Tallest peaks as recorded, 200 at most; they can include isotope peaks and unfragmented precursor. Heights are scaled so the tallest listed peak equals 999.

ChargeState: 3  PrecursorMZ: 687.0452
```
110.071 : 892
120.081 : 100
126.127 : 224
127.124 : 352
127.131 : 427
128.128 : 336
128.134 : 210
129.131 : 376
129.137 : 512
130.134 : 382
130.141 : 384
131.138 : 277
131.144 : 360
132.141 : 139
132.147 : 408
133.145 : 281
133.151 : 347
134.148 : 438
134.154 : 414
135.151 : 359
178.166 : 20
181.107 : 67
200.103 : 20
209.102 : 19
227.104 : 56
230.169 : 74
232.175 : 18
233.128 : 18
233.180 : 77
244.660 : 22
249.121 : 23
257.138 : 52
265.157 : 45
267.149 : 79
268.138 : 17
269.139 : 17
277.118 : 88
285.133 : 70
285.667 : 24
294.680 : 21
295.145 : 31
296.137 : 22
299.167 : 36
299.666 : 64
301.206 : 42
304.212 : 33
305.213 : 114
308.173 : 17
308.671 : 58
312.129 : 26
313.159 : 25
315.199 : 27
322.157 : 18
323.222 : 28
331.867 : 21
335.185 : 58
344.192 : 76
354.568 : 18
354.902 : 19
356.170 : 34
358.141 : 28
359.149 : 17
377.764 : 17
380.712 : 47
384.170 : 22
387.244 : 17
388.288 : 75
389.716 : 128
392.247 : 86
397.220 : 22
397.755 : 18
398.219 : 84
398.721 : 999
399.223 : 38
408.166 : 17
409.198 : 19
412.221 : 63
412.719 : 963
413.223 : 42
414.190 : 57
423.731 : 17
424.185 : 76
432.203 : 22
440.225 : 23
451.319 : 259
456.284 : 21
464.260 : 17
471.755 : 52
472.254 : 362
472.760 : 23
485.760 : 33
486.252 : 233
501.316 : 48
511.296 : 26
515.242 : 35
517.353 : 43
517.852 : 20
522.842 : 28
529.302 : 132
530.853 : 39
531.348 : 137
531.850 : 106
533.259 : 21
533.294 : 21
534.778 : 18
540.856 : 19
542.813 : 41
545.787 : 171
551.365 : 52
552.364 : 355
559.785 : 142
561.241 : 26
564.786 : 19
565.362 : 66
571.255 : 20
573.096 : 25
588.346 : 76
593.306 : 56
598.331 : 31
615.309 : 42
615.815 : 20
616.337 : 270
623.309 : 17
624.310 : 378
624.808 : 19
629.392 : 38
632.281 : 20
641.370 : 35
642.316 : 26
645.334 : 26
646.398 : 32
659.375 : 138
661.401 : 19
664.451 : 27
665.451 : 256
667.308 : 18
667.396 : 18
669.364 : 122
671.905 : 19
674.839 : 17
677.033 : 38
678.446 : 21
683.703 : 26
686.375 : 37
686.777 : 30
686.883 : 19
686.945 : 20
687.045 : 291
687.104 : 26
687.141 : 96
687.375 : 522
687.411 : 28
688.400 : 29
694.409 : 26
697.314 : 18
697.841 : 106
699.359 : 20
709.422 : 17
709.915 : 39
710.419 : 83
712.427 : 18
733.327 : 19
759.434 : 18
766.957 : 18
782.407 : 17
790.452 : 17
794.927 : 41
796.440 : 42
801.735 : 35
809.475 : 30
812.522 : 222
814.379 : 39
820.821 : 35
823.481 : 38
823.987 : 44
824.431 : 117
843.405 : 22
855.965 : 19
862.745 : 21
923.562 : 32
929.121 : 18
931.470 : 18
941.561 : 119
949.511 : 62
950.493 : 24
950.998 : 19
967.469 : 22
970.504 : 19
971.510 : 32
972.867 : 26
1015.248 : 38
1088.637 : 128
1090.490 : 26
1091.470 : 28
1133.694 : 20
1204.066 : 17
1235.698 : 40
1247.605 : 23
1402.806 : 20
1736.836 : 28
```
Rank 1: (+304.21)-SHSAHFFEFLTK(+304.21)
Probability correct: 99%
Mods: a TMTpro tag on the N-terminus and a TMTpro tag on K12
Formula: C85[13C]14H145N19[15N]4O24
Calculated mass: 2058.1184 Da
Mass error: -2.2 ppm
Precursor neutral mass: 2058.114 Da
Assignments:
451.32	y1
552.36	y2
665.45	y3
812.52	y4
941.56	y5
1088.64	y6
1235.70	y7
392.25	b1
529.30	b2
265.16	b2(2+)
616.34	b3
308.67	b3(2+)
344.19	b4(2+)
824.43	b5
412.72	b5(2+)
971.51	b6
486.25	b6(2+)
559.79	b7(2+)
1247.61	b8
624.31	b8(2+)
697.84	b9(2+)
397.76	y4-H2O(2+)
923.56	y5-H2O
511.30	b2-H2O
598.33	b3-H2O
299.67	b3-H2O(2+)
669.36	b4-H2O
335.19	b4-H2O(2+)
615.31	b8-H2O(2+)
501.32	a2
588.35	a3
796.44	a5
687.05	p(3+)
181.11	internal-AH-CO
209.10	internal-AH
249.12	internal-FE-CO
257.14	internal-HF-CO
267.15	internal-FF-CO
277.12	internal-FE
285.13	internal-HF
295.15	internal-FF
296.14	internal-HSA
356.17	internal-AHF
424.19	internal-FFE
432.20	internal-HFF
561.24	internal-HFFE
571.26	internal-FFEF
110.07	imm H
120.08	imm F
305.21	cleaved tag
126.13	reporter ion
127.12	reporter ion
127.13	reporter ion
128.13	reporter ion
128.13	reporter ion
129.13	reporter ion
129.14	reporter ion
130.13	reporter ion
130.14	reporter ion
131.14	reporter ion
131.14	reporter ion
132.14	reporter ion
132.15	reporter ion
133.15	reporter ion
133.15	reporter ion
134.15	reporter ion
134.15	reporter ion
135.15	reporter ion
413.22	b5(2+)+i
615.82	b8-H2O(2+)+i
624.81	b8(2+)+i
687.38	p(3+)+i

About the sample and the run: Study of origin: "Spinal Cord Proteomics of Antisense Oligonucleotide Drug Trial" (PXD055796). The sample was sourced from Homo sapiens. Conditions of this sample: run type: fraction series; material: spinal cord tissue; extract: high-pH reversed-phase peptide fraction; fraction: 25. The sample was digested using trypsin. Fragmentation by HCD; spectra measured on Orbitrap Astral.